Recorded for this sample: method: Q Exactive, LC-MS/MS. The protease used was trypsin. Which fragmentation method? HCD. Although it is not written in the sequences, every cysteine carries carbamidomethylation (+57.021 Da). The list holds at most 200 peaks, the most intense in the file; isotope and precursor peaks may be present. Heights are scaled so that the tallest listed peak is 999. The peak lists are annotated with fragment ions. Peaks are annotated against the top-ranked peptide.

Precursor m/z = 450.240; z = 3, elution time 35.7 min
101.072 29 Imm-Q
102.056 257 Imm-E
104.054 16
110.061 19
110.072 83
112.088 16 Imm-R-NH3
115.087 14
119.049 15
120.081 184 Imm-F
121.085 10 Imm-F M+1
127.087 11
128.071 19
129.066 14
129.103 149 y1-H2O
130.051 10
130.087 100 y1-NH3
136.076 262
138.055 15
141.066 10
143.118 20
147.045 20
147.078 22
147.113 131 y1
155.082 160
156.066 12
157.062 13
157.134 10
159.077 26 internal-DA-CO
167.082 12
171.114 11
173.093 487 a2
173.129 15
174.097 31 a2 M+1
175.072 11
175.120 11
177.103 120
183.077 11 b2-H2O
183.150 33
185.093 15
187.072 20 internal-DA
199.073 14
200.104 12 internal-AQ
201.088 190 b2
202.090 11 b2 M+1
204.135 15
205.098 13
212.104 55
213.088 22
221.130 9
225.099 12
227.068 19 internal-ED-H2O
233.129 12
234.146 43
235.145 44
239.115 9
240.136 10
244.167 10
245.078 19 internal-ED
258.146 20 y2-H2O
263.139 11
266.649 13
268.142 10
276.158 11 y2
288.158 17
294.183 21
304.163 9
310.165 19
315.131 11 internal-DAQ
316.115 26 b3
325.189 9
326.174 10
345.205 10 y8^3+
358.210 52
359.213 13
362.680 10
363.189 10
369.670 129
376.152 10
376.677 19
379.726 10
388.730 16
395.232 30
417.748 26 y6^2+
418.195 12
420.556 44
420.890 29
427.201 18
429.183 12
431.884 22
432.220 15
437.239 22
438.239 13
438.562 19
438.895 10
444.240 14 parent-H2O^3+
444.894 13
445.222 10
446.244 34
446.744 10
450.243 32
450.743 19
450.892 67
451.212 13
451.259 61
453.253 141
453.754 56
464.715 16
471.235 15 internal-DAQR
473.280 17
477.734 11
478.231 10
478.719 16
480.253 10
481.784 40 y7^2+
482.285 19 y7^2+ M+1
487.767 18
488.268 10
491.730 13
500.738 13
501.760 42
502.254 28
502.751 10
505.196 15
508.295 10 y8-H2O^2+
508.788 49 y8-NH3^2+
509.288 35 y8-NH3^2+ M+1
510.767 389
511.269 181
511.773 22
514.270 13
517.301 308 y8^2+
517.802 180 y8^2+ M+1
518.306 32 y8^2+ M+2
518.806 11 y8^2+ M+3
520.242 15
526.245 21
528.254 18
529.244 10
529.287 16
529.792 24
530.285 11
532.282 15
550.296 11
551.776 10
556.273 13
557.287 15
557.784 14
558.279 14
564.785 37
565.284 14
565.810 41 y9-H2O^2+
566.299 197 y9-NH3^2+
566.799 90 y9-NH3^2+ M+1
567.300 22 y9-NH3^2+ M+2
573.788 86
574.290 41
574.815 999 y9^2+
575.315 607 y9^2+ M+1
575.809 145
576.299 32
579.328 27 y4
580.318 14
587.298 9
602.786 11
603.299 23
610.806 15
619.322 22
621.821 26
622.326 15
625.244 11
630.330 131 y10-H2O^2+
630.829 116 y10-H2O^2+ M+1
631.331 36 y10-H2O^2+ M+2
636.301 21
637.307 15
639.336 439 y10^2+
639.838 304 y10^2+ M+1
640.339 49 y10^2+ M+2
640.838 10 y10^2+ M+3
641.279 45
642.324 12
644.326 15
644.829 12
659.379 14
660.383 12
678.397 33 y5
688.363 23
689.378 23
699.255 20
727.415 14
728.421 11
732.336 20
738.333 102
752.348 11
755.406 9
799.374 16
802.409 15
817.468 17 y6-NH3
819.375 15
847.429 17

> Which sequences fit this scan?
AEDAQRVFREK
Match confidence: almost certain